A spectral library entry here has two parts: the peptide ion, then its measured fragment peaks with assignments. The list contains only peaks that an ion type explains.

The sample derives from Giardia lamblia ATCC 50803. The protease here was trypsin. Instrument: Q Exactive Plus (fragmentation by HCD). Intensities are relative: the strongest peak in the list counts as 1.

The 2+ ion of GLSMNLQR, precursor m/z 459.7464
1. pico 748.378 intens. 0.10 y_6
2. pico 661.348 intens. 0.03 y_5
3. pico 530.305 intens. 0.06 y_4
4. pico 416.265 intens. 0.02 y_3
5. pico 258.145 intens. 0.03 b_3
6. pico 240.134 intens. 0.02 b_3-H2O
7. pico 175.119 intens. 0.11 y_1
8. pico 171.113 intens. 0.09 b_2
9. pico 143.118 intens. 0.23 a_2
10. pico 104.053 intens. 0.06 imm M
11. pico 101.071 intens. 0.04 imm Q
12. pico 87.056 intens. 0.04 imm N
13. pico 86.097 intens. 1.00 imm L/I
14. pico 84.045 intens. 0.07 imm Q-NH3
Confidence: 98%

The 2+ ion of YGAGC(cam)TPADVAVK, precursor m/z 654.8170
1. pico 1145.561 intens. 0.11 y_12
2. pico 1088.540 intens. 0.09 y_11
3. pico 1017.503 intens. 0.30 y_10
4. pico 960.480 intens. 0.11 y_9
5. pico 800.451 intens. 0.38 y_8
6. pico 699.404 intens. 0.78 y_7
7. pico 645.815 intens. 0.08 precursor-H2O 2+
8. pico 553.301 intens. 0.07 int. PADVAV
9. pico 454.227 intens. 0.12 int. PADVA
10. pico 416.286 intens. 0.17 y_4
11. pico 349.150 intens. 0.12 b_4
12. pico 321.155 intens. 0.07 a_4
13. pico 317.219 intens. 0.17 y_3
14. pico 292.129 intens. 0.24 b_3
15. pico 289.097 intens. 0.09 int. AGC(cam)
16. pico 284.123 intens. 0.08 int. PAD
17. pico 246.181 intens. 0.10 y_2
18. pico 221.092 intens. 0.87 b_2
19. pico 193.098 intens. 0.11 a_2
20. pico 171.113 intens. 0.19 int. VA
21. pico 147.113 intens. 0.39 y_1
22. pico 143.118 intens. 0.24 int. VA-CO
23. pico 136.076 intens. 1.00 imm Y
24. pico 133.043 intens. 0.16 imm C(cam)
25. pico 130.086 intens. 0.17 y_1-NH3
26. pico 129.102 intens. 0.38 y_1-H2O
27. pico 129.066 intens. 0.11 int. GA
28. pico 101.072 intens. 0.18 int. GA-CO
Confidence: 99%

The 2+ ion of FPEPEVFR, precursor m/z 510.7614
1. pico 873.447 intens. 0.12 y_7
2. pico 776.394 intens. 0.25 y_6
3. pico 758.382 intens. 0.05 y_6-H2O
4. pico 647.351 intens. 1.00 y_5
5. pico 630.323 intens. 0.02 y_5-NH3
6. pico 550.297 intens. 0.06 y_4
7. pico 532.289 intens. 0.01 y_4-H2O
8. pico 437.227 intens. 0.20 y_7 2+
9. pico 428.223 intens. 0.05 y_7-H2O 2+
10. pico 421.255 intens. 0.08 y_3
11. pico 374.171 intens. 0.07 b_3
12. pico 346.176 intens. 0.02 a_3
13. pico 326.171 intens. 0.02 int. PEV
14. pico 324.179 intens. 0.24 y_5 2+
15. pico 322.187 intens. 0.07 y_2
16. pico 305.160 intens. 0.01 y_2-NH3
17. pico 245.128 intens. 0.20 b_2
18. pico 227.102 intens. 0.48 int. PE
19. pico 217.133 intens. 0.22 a_2
20. pico 209.092 intens. 0.03 int. PE-H2O
21. pico 199.108 intens. 0.33 int. PE-CO
22. pico 175.119 intens. 0.09 y_1
23. pico 120.081 intens. 0.43 imm F
24. pico 102.055 intens. 0.09 imm E
25. pico 84.045 intens. 0.03 imm E-H2O
26. pico 72.082 intens. 0.04 imm V
Confidence: 99%

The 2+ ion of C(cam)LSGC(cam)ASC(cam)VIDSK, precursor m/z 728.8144
1. pico 1183.509 intens. 0.42 y_11
2. pico 1165.504 intens. 0.02 y_11-H2O
3. pico 1096.477 intens. 0.15 y_10
4. pico 1039.455 intens. 0.06 y_9
5. pico 1022.424 intens. 0.03 y_9-NH3
6. pico 879.425 intens. 0.14 y_8
7. pico 808.388 intens. 0.12 y_7
8. pico 721.355 intens. 0.05 y_6
9. pico 719.807 intens. 0.04 precursor-H2O 2+
10. pico 561.326 intens. 0.04 y_5
11. pico 462.257 intens. 0.11 y_4
12. pico 418.176 intens. 0.04 b_4
13. pico 400.166 intens. 0.03 b_4-H2O
14. pico 361.154 intens. 0.15 b_3
15. pico 349.172 intens. 0.14 y_3
16. pico 343.144 intens. 0.03 b_3-H2O
17. pico 305.090 intens. 0.02 int. SGC(cam)
18. pico 274.122 intens. 0.30 b_2
19. pico 246.127 intens. 1.00 a_2
20. pico 234.145 intens. 0.19 y_2
21. pico 201.124 intens. 0.05 int. LS
22. pico 183.113 intens. 0.08 int. LS-H2O
23. pico 173.128 intens. 0.07 int. LS-CO
24. pico 159.077 intens. 0.02 int. AS
25. pico 147.113 intens. 0.08 y_1
26. pico 133.043 intens. 0.18 a_1
27. pico 130.086 intens. 0.05 y_1-NH3
28. pico 129.102 intens. 0.12 y_1-H2O
Confidence: 99%